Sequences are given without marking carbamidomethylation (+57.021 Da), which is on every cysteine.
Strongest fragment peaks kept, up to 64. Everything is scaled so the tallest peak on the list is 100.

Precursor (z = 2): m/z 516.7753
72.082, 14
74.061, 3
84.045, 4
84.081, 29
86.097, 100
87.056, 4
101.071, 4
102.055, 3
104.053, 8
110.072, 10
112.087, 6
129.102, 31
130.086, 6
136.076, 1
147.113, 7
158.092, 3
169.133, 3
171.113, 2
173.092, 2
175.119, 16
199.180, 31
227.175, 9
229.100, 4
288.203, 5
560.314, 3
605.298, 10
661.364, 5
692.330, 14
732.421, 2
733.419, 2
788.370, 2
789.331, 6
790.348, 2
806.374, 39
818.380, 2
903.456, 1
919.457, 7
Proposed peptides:
1) ILNSSGQTGR 99%
Molecular formula: C41H73N15O16
Calculated monoisotopic mass: 1031.5360 Da
Precursor mass error: +0.1 ppm
Cleavages seen: 5 of 9
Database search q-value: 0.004
Residues the ladder does not order: S5-G9
Fragment matches: L/I immonium at 86.097 | y8+ at 806.374 | a2+ at 199.180 | y1+ at 175.119 | y7+ at 692.330 | y6+ at 605.298 | b2+ at 227.175 | y9+ at 919.457 | R-NH3 immonium at 112.087 | Q-NH3 immonium at 84.045 | Q immonium at 101.071 | N immonium at 87.056 | y1-NH3+ at 158.092 | T immonium at 74.061 | y8-H2O+ at 788.370

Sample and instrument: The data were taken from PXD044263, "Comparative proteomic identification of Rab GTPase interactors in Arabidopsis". The biological material was derived from Arabidopsis thaliana. The enzyme used for digestion was trypsin. Analysis was carried out on Q Exactive.